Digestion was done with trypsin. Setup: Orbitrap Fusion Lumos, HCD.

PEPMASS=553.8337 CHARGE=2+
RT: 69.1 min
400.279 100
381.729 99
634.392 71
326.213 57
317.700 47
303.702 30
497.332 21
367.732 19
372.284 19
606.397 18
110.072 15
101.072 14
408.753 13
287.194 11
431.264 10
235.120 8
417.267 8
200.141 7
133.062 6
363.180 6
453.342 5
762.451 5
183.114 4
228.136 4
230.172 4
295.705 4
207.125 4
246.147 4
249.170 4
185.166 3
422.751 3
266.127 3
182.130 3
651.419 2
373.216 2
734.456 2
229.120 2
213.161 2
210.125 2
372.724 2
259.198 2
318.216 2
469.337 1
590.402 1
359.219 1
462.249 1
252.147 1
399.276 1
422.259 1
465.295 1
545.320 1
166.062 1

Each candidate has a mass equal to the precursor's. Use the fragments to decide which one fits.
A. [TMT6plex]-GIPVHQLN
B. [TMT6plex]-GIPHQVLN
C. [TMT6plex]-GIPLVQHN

Choose B, [TMT6plex]-GIPHQVLN. The b and y ions that match come to 6 for A, 10 for B and 4 for C.

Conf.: confident, 99%
Matched peaks:
101.072	Imm-Q
110.072	Imm-H
133.062	y1
185.166	int(VL-CO)
207.125	int(PH-CO)
213.161	int(VL)
228.136	y2-H2O
229.120	y2-NH3
230.172	tag ion
235.120	int(PH)
246.147	y2
259.198	a1
266.127	int(HQ)
287.194	b1
317.700	b4^2+
363.180	int(PHQ)
372.284	a2
372.724	b5-H2O^2+
373.216	b5-NH3^2+
381.729	b5^2+
400.279	b2
422.259	b6-H2O^2+
422.751	b6-NH3^2+
431.264	b6^2+
462.249	int(PHQV)
469.337	a3
497.332	b3
545.320	precursor-NH3^2+
606.397	a4
634.392	b4
734.456	a5
762.451	b5